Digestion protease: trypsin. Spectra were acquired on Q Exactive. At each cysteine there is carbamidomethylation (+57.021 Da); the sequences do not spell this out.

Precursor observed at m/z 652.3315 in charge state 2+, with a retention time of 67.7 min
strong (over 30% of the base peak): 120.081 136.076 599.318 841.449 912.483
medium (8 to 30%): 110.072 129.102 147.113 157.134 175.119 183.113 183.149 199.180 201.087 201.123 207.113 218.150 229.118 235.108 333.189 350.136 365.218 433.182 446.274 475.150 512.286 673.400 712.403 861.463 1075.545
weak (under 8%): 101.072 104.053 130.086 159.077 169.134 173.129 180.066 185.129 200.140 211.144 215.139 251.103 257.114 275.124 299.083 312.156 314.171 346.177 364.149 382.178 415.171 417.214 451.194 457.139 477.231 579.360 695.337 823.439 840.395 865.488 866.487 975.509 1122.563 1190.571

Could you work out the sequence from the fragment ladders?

A precursor at m/z 652.3315 with charge 2+ means a neutral mass of 1302.648 Da.

Reading from the C-terminal end, the y series starts at water plus a proton (19.018):
y1 147.113: +128.095 = K
y2 218.150: +71.037 = A
y3 365.218: +147.068 = F
y4 512.286: +147.068 = F
y5 599.318: +87.032 = S
y6 712.403: +113.085 = L/I
y7 841.449: +129.046 = E
y8 912.483: +71.034 = A
y9 1075.545: +163.062 = Y
y10 1190.571: +115.026 = D
The gap from the last y ion to the whole peptide (MH+) is 113.08, which corresponds to L/I

The spectrum matches LDYAELSFFAK, whose calculated mass is 1302.650 Da. The mass differences alone cannot distinguish L from I.

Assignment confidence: almost certain, 99%
Matched peaks:
- y1, 147.113
- y2, 218.150
- y3, 365.218
- y4, 512.286
- y5, 599.318
- y6, 712.403
- y7, 841.449
- y8, 912.483
- y9, 1075.545
- y10, 1190.571
- b2, 229.118
- y1-H2O, 129.102
- y1-NH3, 130.086
- y2-H2O, 200.140
- y7-H2O, 823.439
- a2, 201.123
- AE internal, 201.087
- YA-CO internal, 207.113
- YA internal, 235.108
- AEL internal, 314.171
- DYA internal, 350.136
- YAE internal, 364.149
- SFF internal, 382.178
- YAEL internal, 477.231
- imm F, 120.081
- imm Y, 136.076